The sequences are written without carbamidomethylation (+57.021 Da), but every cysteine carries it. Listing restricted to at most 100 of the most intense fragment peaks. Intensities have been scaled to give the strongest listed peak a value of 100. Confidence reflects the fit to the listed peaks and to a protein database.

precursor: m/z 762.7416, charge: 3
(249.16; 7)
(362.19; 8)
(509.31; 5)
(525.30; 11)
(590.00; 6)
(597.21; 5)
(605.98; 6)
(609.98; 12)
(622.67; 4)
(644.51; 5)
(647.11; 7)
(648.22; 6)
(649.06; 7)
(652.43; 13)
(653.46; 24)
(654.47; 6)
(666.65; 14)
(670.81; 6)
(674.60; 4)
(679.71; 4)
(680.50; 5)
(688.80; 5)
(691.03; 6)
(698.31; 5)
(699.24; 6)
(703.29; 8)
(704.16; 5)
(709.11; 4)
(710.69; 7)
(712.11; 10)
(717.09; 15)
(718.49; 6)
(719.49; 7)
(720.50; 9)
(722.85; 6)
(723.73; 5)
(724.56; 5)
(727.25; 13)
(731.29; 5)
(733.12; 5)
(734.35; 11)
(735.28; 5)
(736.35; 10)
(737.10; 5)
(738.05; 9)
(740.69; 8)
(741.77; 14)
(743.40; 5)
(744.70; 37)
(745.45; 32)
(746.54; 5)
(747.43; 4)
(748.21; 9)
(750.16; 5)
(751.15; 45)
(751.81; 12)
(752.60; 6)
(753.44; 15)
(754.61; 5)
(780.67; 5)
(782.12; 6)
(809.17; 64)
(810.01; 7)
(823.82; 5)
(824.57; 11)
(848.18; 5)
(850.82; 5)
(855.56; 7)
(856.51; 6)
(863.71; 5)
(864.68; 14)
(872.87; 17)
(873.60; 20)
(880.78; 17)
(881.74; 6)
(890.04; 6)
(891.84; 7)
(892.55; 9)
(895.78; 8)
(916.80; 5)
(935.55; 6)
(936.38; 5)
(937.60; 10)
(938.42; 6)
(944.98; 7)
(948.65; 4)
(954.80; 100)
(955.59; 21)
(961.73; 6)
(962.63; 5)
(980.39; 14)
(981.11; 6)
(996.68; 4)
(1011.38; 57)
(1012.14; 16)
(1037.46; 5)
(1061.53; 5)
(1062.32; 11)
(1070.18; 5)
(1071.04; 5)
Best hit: QHIYQPLIDQLLAEDKAYK
Estimated probability: 99%
Modified residues: none
Molecular formula: C105H164N26O31
Monoisotopic mass: 2285.2056 Da
Error: -1.1 ppm
Share of listed intensity explained: 36%
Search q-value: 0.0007
Protein: Glutamate--tRNA ligase (gltX, P67021)
Protein positions: 89-107
Organism: Staphylococcus aureus
Annotated peaks:
954.80  y16^2
809.17  y14^2
1011.38  y17^2
653.46  b5-17
880.78  b7 or b15-18^2
753.44  y6
980.39  b17-18^2
666.65  b11-18^2
652.43  b5-18
609.98  b10-18^2
824.57  y7
525.30  b4-17
937.60  y8
720.50  y18^3
654.47  b5-17 isotope
938.42  y8 isotope
754.61  y6 isotope

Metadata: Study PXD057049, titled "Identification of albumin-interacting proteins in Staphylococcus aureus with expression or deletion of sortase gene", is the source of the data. The sample is from Staphylococcus aureus. The peptides result from digestion with trypsin. Mass spectrometer: LTQ Orbitrap Elite. Fragmentation method: CID. MS2 resolution: low (0.5 m/z tolerance).